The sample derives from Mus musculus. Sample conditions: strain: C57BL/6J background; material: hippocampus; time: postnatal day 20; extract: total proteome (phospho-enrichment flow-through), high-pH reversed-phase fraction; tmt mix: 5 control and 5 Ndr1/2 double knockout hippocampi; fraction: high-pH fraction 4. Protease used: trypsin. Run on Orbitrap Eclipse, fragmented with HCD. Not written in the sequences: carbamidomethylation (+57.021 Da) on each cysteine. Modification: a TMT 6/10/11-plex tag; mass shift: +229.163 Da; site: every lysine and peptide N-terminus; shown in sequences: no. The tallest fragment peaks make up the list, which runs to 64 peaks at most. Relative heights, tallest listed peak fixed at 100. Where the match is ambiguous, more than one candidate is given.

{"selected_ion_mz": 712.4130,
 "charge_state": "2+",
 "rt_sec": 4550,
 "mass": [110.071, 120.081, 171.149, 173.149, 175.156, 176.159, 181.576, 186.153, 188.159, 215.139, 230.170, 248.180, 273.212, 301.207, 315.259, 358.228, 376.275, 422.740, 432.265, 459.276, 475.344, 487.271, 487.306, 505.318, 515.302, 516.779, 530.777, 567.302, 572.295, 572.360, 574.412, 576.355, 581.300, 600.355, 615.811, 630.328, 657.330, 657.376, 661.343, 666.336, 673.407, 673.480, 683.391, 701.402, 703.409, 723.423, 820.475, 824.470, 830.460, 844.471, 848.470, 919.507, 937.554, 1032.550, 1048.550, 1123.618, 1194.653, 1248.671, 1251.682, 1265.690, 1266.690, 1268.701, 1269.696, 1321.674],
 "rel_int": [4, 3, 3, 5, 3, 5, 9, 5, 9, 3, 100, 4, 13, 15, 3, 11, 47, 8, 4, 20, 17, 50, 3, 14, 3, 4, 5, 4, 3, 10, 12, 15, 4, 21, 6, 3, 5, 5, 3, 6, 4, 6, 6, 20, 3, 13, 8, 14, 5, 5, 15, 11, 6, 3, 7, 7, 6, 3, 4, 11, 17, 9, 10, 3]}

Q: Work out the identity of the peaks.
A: 120.081 is immonium F, 215.139 is int IT, 230.170 is tag ion, 273.212 is a1, 301.207 is b1, 358.228 is b2, 376.275 is y1, 459.276 is a3, 487.271 is b3, 487.306 is y2-18, 505.318 is y2, 572.360 is a4, 576.355 is y3, 600.355 is b4, 673.407 is a5, 683.391 is b5-18, 701.402 is b5, 703.409 is p-18^2+, 723.423 is y4, 820.475 is a6, 824.470 is y5, 830.460 is b6-18, 848.470 is b6, 919.507 is b7, 937.554 is y6, 1048.550 is b8, 1123.618 is y8

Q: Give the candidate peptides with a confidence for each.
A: AGEITFAEK, 0.99